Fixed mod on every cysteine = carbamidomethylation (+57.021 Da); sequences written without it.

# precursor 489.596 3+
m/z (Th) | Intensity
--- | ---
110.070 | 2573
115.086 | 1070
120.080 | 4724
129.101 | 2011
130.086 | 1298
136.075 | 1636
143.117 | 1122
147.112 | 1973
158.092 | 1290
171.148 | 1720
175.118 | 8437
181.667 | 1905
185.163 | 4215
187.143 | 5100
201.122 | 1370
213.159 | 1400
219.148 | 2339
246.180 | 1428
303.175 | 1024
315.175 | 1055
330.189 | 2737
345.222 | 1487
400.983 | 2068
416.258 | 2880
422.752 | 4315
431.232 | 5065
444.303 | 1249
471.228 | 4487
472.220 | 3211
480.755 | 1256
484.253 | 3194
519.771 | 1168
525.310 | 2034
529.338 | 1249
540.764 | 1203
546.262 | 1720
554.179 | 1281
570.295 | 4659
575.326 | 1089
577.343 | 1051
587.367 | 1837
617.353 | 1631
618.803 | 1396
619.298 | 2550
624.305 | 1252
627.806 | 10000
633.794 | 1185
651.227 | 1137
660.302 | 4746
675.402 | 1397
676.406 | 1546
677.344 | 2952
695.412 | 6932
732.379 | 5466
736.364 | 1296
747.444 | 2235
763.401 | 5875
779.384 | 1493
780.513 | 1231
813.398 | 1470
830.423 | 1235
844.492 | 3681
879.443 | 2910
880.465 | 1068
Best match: LVDTAHAEADRLR (prob. 99%)
Mods: none; Molecular formula: C61H103N21O21; Calculated mass: 1465.7637 Da; Explained intensity: 28%; Bond coverage: 7 of 12; Species: Mycobacterium tuberculosis; Residues whose order the peaks leave open: H6-D10, R11-L12
Assigned peaks:
m/z 110.070: immonium H
m/z 158.092: y1-NH3
m/z 175.118: y1
m/z 185.163: a2
m/z 213.159: b2
m/z 444.303: y3
m/z 484.253: y8^2
m/z 519.771: y9^2
m/z 570.295: y10^2
m/z 618.803: y11-H2O^2
m/z 619.298: y11-NH3^2
m/z 627.806: y11^2
m/z 677.344: y12^2
Looks chimeric with: TGRPLIGINDGAGAR [z=3] - y3 303.175, b3 315.175, y5 431.232, b5 525.310, y6 546.262, y7 660.302, b7 695.412

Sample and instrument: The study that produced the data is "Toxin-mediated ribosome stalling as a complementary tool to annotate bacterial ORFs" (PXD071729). Origin (species): Mycobacterium tuberculosis H37Rv. Proteins were digested with trypsin. Acquisition was done on Orbitrap Eclipse.